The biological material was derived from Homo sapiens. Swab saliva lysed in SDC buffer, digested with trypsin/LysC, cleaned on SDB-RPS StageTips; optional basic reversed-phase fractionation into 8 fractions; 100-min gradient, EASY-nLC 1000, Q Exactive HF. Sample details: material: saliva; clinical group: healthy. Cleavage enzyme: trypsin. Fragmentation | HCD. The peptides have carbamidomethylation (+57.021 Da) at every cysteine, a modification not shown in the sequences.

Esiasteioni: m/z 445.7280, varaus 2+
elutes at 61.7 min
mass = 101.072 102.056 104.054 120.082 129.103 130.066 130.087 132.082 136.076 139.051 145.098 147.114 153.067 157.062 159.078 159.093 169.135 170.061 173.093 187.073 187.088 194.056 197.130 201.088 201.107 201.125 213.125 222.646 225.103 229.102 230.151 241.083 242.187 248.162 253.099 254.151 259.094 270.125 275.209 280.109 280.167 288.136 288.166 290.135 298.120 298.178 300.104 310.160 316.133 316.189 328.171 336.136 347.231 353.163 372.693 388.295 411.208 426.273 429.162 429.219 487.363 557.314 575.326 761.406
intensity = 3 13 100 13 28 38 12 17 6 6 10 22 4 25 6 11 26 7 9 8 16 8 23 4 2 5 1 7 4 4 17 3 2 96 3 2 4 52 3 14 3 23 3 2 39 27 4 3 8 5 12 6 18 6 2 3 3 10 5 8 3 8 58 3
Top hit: EWMPVTK - confident
Modified residues: none | Monoisotopic mass: 889.4368 Da | Backbone bonds with an ion: 6 of 6 | Measured neutral mass: 889.441 Da
Peak annotations: 102.06 is a1+; 104.05 is Imm-M; 129.10 is y1-H2O+; 130.09 is y1-NH3+; 147.11 is y1+; 159.09 is Imm-W; 169.14 is int(PV-CO); 197.13 is int(PV); 201.11 is int(MP-CO); 201.13 is int(VT); 222.65 is y4++; 229.10 is int(MP); 230.15 is y2-H2O+; 248.16 is y2+; 280.17 is int(PVT-H2O); 288.14 is a2+; 288.17 is y5++; 298.12 is b2-H2O+; 298.18 is int(PVT); 316.13 is b2+; 328.17 is int(MPV); 347.23 is y3+; 372.69 is y6-NH3++; 426.27 is y4-H2O+; 429.16 is b3-H2O+; 429.22 is int(MPVT); 557.31 is y5-H2O+; 575.33 is y5+; 761.41 is y6+